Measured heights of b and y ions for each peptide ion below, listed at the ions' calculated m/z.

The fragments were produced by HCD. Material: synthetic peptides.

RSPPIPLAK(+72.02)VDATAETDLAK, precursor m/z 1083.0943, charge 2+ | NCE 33
> m=147.113;h=507 = y1
> m=218.150;h=475 = y2
> m=244.140;h=368 = b2
> m=331.234;h=250 = y3
> m=446.261;h=251 = y4
> m=547.309;h=363 = y5
> m=551.330;h=999 = b5
> m=761.467;h=260 = b7
> m=919.473;h=246 = y9
> m=1032.620;h=240 = b9
> m=1034.500;h=246 = y10
> m=1246.715;h=690 = b11
> m=1418.800;h=283 = b13
> m=1618.880;h=263 = b15
> m=1834.954;h=261 = b17

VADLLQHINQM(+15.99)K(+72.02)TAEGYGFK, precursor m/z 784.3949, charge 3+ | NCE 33
> m=147.113;h=999 = y1
> m=171.113;h=289 = b2
> m=286.140;h=481 = b3
> m=294.181;h=190 = y2
> m=351.203;h=254 = y3
> m=514.266;h=233 = y4
> m=777.425;h=129 = b7
> m=890.509;h=212 = b8
> m=1004.552;h=959 = b9

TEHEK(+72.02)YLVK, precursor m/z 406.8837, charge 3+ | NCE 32
> m=147.113;h=999 = y1
> m=231.098;h=109 = b2
> m=246.181;h=194 = y2
> m=249.103;h=270 = b4++
> m=359.265;h=184 = y3
> m=368.156;h=57 = b3
> m=430.693;h=5 = b6++
> m=494.777;h=52 = y7++
> m=497.199;h=85 = b4
> m=522.329;h=183 = y4
> m=697.315;h=68 = b5
> m=722.445;h=59 = y5
> m=851.487;h=142 = y6
> m=860.378;h=30 = b6
> m=973.463;h=53 = b7

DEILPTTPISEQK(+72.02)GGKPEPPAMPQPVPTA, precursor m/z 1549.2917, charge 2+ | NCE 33
> m=191.103;h=84 = y2
> m=245.077;h=480 = b2
> m=288.155;h=999 = y3
> m=358.161;h=536 = b3
> m=484.277;h=190 = y5
> m=709.388;h=222 = y7
> m=1105.571;h=299 = y11
> m=1331.666;h=83 = y13
> m=1573.804;h=135 = y16

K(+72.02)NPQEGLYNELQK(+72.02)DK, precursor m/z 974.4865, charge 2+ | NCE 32
> m=147.113;h=173 = y1
> m=262.140;h=206 = y2
> m=315.166;h=999 = b2
> m=462.256;h=363 = y3
> m=540.278;h=60 = b4
> m=555.277;h=89 = y8++
> m=590.314;h=210 = y4
> m=669.320;h=132 = b5
> m=703.398;h=232 = y5
> m=726.342;h=42 = b6
> m=768.881;h=27 = y12++
> m=817.407;h=764 = y13++
> m=832.441;h=99 = y6
> m=839.426;h=46 = b7
> m=843.920;h=11 = b13++
> m=946.484;h=349 = y7
> m=1109.547;h=446 = y8
> m=1116.532;h=9 = b9
> m=1222.631;h=60 = y9
> m=1279.653;h=304 = y10
> m=1358.659;h=7 = b11
> m=1408.695;h=268 = y11
> m=1536.754;h=47 = y12
> m=1633.807;h=342 = y13
> m=1747.850;h=13 = y14
> m=1801.860;h=11 = b14

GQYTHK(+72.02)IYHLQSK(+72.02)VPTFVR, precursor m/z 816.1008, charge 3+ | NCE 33
> m=175.119;h=446 = y1
> m=186.087;h=473 = b2
> m=310.182;h=50 = y5++
> m=349.151;h=107 = b3
> m=421.256;h=78 = y3
> m=450.198;h=121 = b4
> m=600.793;h=431 = b9++
> m=619.356;h=999 = y5
> m=657.336;h=123 = b10++
> m=692.391;h=129 = y11++
> m=718.425;h=309 = y6
> m=721.365;h=158 = b11++
> m=764.881;h=64 = b12++
> m=773.922;h=115 = y12++
> m=787.373;h=183 = b6
> m=830.464;h=66 = y13++
> m=864.939;h=71 = b13++
> m=900.457;h=304 = b7
> m=914.473;h=70 = b14++
> m=918.541;h=228 = y7
> m=930.523;h=373 = y14++
> m=999.052;h=258 = y15++
> m=1005.573;h=756 = y8
> m=1049.576;h=162 = y16++
> m=1063.521;h=281 = b8
> m=1131.108;h=146 = y17++
> m=1133.631;h=866 = y9
> m=1200.580;h=293 = b9
> m=1246.715;h=417 = y10
> m=1313.664;h=58 = b10
> m=1383.774;h=158 = y11
> m=1546.838;h=129 = y12
> m=1659.922;h=75 = y13